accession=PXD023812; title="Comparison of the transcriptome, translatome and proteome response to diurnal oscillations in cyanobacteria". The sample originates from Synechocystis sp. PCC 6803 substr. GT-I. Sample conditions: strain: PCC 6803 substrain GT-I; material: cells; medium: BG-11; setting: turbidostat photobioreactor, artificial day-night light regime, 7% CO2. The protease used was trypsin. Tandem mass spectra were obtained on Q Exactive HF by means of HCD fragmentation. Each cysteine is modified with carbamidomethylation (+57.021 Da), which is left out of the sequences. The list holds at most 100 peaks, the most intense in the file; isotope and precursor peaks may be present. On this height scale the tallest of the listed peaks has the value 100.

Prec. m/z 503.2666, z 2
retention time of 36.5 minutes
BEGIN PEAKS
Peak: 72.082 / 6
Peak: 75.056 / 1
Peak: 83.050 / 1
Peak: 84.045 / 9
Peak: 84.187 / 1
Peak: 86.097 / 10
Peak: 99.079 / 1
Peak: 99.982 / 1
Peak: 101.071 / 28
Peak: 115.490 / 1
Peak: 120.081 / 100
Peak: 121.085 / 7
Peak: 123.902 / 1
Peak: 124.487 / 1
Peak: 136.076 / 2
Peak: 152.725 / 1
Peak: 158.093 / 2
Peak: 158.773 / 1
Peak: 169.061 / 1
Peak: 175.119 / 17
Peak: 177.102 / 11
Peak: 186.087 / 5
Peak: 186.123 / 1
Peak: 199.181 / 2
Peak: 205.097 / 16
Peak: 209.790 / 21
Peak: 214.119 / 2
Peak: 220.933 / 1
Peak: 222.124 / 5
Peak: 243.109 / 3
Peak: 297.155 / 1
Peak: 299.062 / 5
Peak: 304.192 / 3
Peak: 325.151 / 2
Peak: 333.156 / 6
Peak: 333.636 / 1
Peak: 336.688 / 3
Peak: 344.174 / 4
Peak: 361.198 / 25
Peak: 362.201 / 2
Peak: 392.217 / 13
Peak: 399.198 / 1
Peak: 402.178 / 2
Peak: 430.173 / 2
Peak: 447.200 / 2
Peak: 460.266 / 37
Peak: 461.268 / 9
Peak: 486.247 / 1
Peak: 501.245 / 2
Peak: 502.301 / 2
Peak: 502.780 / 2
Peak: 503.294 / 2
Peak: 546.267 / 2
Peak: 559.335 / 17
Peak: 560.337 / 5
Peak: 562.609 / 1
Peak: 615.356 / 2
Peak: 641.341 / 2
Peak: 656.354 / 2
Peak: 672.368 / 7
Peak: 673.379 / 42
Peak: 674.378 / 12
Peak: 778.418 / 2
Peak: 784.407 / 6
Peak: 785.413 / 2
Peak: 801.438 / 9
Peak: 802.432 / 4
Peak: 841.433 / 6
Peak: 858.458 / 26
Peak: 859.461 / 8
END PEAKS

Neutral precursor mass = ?
From (m/z − 1.00728) × 2 we get 1004.519 Da.

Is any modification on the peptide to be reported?
No reportable modification.

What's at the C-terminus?
It is arginine (R).

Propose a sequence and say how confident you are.
#1 FGQNVVWR (prob. 99%)

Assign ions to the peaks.
120.081 imm. F, 673.379 y5, 460.266 y3, 101.071 imm. Q, 858.458 y7, 361.198 y2, 559.335 y4, 175.119 y1, 205.097 b2, 674.378 y5 13C, 177.102 a2, 461.268 y3 13C, 84.045 imm. Q-NH3, 801.438 y6, 859.461 y7 13C, 121.085 imm. F 13C, 784.407 y6-NH3, 841.433 y7-NH3, 72.082 imm. V, 333.156 b3, 560.337 y4 13C, 186.087 int(GQ), 344.174 y2-NH3, 243.109 int(QN), 158.093 y1-NH3, 430.173 b4-NH3, 656.354 y5-NH3, 785.413 y6-NH3 13C, 447.200 b4, 214.119 int(NV), 362.201 y2 13C, 546.267 b5, 399.198 int(GQNV), 186.123 int(NV-CO)

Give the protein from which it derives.
Slr2005 protein (slr2005, P73222), residues 130 to 137.